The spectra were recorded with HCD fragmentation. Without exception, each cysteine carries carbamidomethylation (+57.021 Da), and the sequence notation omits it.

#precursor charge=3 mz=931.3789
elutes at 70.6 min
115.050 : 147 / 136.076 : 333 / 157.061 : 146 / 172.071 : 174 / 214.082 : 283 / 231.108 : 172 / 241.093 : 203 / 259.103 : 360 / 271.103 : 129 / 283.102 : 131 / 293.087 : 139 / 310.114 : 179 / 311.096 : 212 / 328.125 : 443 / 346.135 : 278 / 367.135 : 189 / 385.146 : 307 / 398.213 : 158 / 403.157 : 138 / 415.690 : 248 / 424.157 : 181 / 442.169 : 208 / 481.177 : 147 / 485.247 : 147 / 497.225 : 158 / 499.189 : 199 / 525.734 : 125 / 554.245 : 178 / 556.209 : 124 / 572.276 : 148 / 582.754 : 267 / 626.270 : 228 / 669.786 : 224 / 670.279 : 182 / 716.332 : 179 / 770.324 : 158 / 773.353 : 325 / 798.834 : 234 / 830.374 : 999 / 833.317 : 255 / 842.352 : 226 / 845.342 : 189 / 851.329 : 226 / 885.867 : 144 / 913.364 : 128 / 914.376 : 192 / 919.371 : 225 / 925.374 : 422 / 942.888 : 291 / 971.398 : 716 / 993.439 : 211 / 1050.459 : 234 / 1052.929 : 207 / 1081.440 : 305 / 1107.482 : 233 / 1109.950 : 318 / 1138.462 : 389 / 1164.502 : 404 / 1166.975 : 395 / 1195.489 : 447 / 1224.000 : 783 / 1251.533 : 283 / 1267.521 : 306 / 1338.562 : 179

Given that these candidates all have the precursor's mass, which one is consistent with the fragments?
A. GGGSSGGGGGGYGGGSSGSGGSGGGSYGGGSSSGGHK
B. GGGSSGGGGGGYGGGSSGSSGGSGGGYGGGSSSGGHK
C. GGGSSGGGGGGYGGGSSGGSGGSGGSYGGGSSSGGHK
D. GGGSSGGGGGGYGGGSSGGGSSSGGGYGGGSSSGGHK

D

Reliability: high, 99%
Fragment annotation:
b2	115.050
imm Y	136.076
b3	172.071
a4	231.108
b4-H2O	241.093
b4	259.103
b5-H2O	328.125
b5	346.135
b6-H2O	385.146
y4	398.213
b6	403.157
y10++	415.690
b7-H2O	442.169
y5	485.247
y11++	497.225
b8-H2O	499.189
y12++	525.734
y13++	554.245
b9-H2O	556.209
y6	572.276
y14++	582.754
y15++	626.270
y16++	669.786
y8	716.332
y19++	770.324
y9	773.353
y20++	798.834
y10	830.374
b12-H2O	833.317
y21++	842.352
b12	851.329
y22++	885.867
y23++	914.376
prec-H2O+++	925.374
y24++	942.888
y25++	971.398
y11	993.439
y12	1050.459
y26++	1052.929
y27++	1081.440
y13	1107.482
y28++	1109.950
y29++	1138.462
y14	1164.502
y30++	1166.975
y31++	1195.489
y32++	1224.000
y15	1251.533
y33++	1267.521
y16	1338.562